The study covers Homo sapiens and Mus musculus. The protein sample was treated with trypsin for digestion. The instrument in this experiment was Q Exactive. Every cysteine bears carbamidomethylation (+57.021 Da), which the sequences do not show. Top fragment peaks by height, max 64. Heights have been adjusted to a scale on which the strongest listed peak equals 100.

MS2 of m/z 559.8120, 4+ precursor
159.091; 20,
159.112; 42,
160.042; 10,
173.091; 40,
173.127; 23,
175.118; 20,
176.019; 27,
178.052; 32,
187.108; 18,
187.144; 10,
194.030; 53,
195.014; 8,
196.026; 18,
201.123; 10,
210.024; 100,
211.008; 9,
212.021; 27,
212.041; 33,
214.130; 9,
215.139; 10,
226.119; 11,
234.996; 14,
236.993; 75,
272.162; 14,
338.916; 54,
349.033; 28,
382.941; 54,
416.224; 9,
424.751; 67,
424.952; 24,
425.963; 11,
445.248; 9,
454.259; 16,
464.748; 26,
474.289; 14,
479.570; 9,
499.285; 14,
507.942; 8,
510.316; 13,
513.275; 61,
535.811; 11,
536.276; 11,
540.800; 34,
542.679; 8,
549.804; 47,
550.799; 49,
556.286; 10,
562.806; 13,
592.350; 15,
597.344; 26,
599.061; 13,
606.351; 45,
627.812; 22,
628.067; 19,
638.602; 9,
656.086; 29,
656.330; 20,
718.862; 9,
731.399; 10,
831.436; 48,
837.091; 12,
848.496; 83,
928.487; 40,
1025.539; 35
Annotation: 831.436 is y7 | 416.224 is y7^2+ | 928.487 is y8 +P | 464.748 is y8^2+ | 1025.539 is y9 +P | 513.275 is y9^2+ | 214.130 is b2 +GR | 510.316 is b5 +PKA | 499.285 is b9^2+ | 549.804 is b10^2+ +T | 606.351 is b11^2+ +I | 201.123 is y2-17 | 540.800 is b10-18^2+ | 597.344 is b11-18^2+
Ranked matches:
1. GRPKAPQVYTIPPPKEQMAK (90%)
Mods: none | Elemental formula: C101H166N28O27S | Calculated monoisotopic mass: 2235.2198 Da | Mass error: -0.4 ppm | Explained intensity: 25%